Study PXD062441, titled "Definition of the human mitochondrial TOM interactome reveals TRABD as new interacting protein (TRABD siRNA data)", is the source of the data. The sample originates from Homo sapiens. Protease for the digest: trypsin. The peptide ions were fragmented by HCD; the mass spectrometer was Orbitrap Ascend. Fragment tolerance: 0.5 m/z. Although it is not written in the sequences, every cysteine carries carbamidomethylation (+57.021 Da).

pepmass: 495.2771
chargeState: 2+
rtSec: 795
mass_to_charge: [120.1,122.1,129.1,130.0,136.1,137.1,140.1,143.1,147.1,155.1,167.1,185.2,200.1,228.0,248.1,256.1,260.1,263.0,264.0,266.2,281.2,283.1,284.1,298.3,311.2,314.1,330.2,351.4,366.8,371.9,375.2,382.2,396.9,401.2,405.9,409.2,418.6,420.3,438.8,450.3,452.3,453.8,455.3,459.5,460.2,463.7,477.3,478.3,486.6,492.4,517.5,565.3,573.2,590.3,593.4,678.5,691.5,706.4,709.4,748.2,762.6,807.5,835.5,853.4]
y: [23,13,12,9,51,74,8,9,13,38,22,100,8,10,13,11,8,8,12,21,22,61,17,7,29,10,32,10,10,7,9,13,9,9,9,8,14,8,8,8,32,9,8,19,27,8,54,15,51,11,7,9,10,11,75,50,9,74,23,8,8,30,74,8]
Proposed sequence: NR(+10.01)PGSALEK(+8.01), probability 0.98
PTMs: a heavy SILAC label on R2 and a heavy SILAC label on K9; Chemical formula: C28[13C]12H70N8[15N]6O14; Calculated monoisotopic mass: 988.5421 Da; Error: -2.4 ppm; Intensity explained: 36%; Bond coverage: 4 of 8; Protein: Cytochrome b-c1 complex subunit 1, mitochondrial (UQCRC1, P31930); Protein positions: 103-111; Organism: Homo sapiens; Observed mass: 988.540 Da; Order not fixed by the main ion series: N1-R2, P3-A6
Annotated peaks: 155.1 = y1, 709.4 = y7, 281.2 = b2, 593.4 = b6, 706.4 = b7, 835.5 = b8, 137.1 = y1-H2O, 266.2 = y2-H2O, 450.3 = y4-H2O, 263.0 = b2-H2O, 565.3 = a6, 807.5 = a8, 486.6 = precursor-H2O^2